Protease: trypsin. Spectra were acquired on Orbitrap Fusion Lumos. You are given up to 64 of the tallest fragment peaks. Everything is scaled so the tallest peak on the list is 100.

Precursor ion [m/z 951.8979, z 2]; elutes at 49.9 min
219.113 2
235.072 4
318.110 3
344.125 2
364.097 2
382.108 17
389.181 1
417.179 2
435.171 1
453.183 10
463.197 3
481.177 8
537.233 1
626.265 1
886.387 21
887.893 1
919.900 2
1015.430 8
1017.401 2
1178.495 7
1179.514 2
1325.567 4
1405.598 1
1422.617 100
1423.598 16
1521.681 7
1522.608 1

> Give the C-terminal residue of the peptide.
Arginine, symbol R.

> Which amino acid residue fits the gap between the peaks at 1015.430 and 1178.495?
Subtraction gives 163.065, which matches the residue mass of tyrosine (Y) (163.063).

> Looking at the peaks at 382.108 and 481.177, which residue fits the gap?
A gap of 99.069 fits valine (V), residue mass 99.068.

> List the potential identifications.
{"M(ox)SM(ox)VPFYEPYYC(cam)QR": "99%"}

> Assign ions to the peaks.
{"b2": 235.07, "b3-CH4SO": 318.11, "b3-H2O": 364.10, "b3": 382.11, "b4-CH4SO": 417.18, "a4": 453.18, "b4": 481.18, "internal-PFYE": 537.23, "y4": 626.27, "y6": 886.39, "precursor-CH4SO++": 919.90, "y7": 1015.43, "b8": 1017.40, "y8": 1178.50, "y9": 1325.57, "y10-NH3": 1405.60, "y10": 1422.62, "y11": 1521.68}

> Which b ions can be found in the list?
b2, b3, b4 and b8.

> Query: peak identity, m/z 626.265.
mz=626.265; ion=y4; description=the last 4 residues (YCQR), charge 1+